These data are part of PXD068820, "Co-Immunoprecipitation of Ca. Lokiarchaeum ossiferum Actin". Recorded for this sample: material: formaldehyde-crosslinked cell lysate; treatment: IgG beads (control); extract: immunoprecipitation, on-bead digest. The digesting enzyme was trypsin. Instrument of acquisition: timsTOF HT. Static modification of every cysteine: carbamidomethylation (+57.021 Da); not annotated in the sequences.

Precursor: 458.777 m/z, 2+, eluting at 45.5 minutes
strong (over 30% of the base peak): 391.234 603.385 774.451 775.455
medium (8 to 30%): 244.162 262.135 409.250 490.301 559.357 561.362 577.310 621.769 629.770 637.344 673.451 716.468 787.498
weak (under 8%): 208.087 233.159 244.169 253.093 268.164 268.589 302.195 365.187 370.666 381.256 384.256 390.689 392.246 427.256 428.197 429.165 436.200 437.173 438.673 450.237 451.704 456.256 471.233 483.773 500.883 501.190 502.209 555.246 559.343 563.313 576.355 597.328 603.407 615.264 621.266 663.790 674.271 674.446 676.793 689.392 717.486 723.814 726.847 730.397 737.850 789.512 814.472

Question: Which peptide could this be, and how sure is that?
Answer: EAILVFPK
Est. probability: 99%

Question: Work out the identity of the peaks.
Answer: 244.169 = y2; 302.195 = y5++; 391.234 = y3; 409.250 = b4-H2O; 427.256 = b4; 490.301 = y4; 603.385 = y5; 716.468 = y6; 787.498 = y7